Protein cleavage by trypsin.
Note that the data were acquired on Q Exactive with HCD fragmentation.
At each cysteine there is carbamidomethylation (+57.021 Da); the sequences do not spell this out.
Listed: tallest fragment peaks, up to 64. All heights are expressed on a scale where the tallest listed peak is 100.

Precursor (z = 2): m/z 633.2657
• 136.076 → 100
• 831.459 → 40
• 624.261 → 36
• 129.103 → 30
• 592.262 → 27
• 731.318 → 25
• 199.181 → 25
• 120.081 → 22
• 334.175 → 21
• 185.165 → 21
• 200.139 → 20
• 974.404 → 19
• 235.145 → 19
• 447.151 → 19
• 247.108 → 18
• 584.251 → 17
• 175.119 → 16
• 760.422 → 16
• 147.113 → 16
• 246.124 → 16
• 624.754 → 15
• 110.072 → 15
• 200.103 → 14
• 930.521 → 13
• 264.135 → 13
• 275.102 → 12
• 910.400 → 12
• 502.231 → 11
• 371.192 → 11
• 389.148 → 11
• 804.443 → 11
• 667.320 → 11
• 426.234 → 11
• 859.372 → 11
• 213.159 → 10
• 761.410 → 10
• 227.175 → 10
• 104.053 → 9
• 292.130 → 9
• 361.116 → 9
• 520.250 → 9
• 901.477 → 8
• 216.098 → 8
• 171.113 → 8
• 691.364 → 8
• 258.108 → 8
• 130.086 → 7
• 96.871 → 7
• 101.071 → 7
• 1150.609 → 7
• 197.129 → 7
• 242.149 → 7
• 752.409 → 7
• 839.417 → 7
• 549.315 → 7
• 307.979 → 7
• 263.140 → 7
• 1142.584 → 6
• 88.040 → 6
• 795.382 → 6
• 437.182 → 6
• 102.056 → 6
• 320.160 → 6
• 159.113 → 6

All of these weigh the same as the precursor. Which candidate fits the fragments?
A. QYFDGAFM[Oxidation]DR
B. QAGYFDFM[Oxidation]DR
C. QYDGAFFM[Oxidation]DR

It is C, QYDGAFFM[Oxidation]DR.

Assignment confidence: high
Assigned peaks:
- y1, 175.12
- y3, 437.18
- y4, 584.25
- y5, 731.32
- y7, 859.37
- y8, 974.40
- b2, 292.13
- y4-CH4SO, 520.25
- y5-CH4SO, 667.32
- y7-CH4SO, 795.38
- b2-NH3, 275.10
- b3-H2O, 389.15
- b4-NH3, 447.15
- a1, 101.07
- a2, 264.14
- p-H2O 2+, 624.26
- p-NH3 2+, 624.75
- immonium D, 88.04
- immonium M, 104.05
- immonium F, 120.08
- immonium Y, 136.08
Likely also present: LGYVASVNALEK/2 at m/z 632.35, with y1 147.11, b2 171.11, b3 334.18, y7 760.42, y8 831.46, y9 930.52, y11 1150.61